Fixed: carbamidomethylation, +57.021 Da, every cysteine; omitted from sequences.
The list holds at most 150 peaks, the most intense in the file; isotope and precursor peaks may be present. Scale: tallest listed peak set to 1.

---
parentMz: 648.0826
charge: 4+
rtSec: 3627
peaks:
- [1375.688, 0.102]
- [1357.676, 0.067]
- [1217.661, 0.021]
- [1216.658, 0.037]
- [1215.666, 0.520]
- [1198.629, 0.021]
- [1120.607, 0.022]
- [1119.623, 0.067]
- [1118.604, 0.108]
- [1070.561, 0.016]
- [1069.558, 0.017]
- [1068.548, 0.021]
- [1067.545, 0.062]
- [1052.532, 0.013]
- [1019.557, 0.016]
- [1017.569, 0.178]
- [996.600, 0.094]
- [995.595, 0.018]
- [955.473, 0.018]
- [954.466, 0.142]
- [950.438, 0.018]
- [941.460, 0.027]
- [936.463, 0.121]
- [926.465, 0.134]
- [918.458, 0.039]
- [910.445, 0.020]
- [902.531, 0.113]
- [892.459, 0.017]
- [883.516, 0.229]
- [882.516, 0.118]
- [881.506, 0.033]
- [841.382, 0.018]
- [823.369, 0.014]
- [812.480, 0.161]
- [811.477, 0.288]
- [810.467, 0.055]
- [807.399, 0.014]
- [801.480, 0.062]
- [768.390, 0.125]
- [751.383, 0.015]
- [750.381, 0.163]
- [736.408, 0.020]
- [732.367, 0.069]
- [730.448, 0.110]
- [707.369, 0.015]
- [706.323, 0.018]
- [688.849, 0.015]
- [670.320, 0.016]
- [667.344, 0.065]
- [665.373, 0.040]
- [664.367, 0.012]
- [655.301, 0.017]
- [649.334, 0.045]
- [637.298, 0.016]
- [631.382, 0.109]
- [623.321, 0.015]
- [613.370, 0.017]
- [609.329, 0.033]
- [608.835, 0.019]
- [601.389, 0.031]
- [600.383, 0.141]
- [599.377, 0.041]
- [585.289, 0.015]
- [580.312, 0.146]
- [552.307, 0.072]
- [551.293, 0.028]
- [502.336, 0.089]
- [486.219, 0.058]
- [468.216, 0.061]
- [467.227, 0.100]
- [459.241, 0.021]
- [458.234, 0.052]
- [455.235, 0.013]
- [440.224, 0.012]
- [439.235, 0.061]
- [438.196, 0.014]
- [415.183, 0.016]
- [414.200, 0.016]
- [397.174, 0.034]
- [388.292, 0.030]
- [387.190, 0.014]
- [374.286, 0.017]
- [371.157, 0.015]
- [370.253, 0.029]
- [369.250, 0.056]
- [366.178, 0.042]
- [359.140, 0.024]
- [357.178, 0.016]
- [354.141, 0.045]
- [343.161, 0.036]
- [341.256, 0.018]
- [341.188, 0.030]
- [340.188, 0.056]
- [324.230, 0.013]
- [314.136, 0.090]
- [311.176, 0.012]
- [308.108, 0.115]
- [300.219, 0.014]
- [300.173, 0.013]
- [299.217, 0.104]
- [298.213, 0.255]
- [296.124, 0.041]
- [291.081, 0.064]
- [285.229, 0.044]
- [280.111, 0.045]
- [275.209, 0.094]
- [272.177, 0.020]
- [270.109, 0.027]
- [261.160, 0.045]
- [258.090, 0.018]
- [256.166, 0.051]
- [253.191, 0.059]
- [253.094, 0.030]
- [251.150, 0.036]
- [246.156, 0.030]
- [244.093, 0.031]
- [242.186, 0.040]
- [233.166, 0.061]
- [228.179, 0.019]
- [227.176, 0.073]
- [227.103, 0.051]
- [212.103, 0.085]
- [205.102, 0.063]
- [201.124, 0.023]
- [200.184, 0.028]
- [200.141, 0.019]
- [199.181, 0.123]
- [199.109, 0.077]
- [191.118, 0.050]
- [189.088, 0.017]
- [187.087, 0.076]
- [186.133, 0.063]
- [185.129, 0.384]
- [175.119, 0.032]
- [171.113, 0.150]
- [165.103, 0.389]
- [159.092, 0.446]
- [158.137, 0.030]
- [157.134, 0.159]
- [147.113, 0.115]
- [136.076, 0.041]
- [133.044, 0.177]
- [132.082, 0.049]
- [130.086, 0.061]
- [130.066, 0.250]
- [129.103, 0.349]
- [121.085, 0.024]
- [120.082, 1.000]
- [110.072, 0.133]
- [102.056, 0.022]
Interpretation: LTDHLSTWLFCPTDTAVENLKK (prob. 0.99)
Modifications: only the fixed ones; Chemical formula: C116H181N29O36S; Explained intensity: 54%; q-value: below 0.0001; Precursor neutral mass: 2588.301 Da
Peak labels: 102.056 immonium E, 110.072 immonium H, 120.082 immonium F, 121.085 immonium F+i, 129.103 y1-H2O, 130.086 y1-NH3, 133.044 immonium C(cam), 147.113 y1, 159.092 immonium W, 171.113 internal AV, 189.088 internal ST, 199.109 internal PT, 201.124 internal LS, 233.166 internal LF-CO, 242.186 internal LK, 244.093 internal EN, 251.150 internal HL, 253.094 internal DH, 258.090 internal CP, 261.160 internal LF, 272.177 internal WL-CO, 275.209 y2, 280.111 internal FC-CO, 296.124 internal PTD-H2O, 300.173 internal WL, 308.108 internal FC, 314.136 internal PTD, 343.161 internal VEN, 354.141 internal TDH, 357.178 internal ENL, 359.140 internal CPT, 366.178 internal DHL, 387.190 internal DTAV, 388.292 y3, 414.200 internal AVEN, 415.183 internal PTDT, 467.227 b4, 486.219 internal PTDTA, 502.336 y4, 551.293 y10-NH3²⁺, 580.312 b5, 585.289 internal PTDTAV, 613.370 y5-H2O, 631.382 y5, 667.344 b6, 730.448 y6, 750.381 b7-H2O, 751.383 b7-H2O+i, 768.390 b7, 801.480 y7, 902.531 y8, 936.463 b8-H2O, 954.466 b8, 955.473 b8+i, 1017.569 y9, 1067.545 b9, 1068.548 b9+i, 1069.558 b9+2i, 1070.561 b9+3i, 1118.604 y10, 1198.629 y11-NH3, 1215.666 y11, 1357.676 y12-H2O, 1375.688 y12

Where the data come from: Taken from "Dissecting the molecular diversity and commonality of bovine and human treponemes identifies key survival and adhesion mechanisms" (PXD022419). Conditions of this sample: material: cell pellet. The sample was digested using trypsin. What were the spectra measured on? Q Exactive.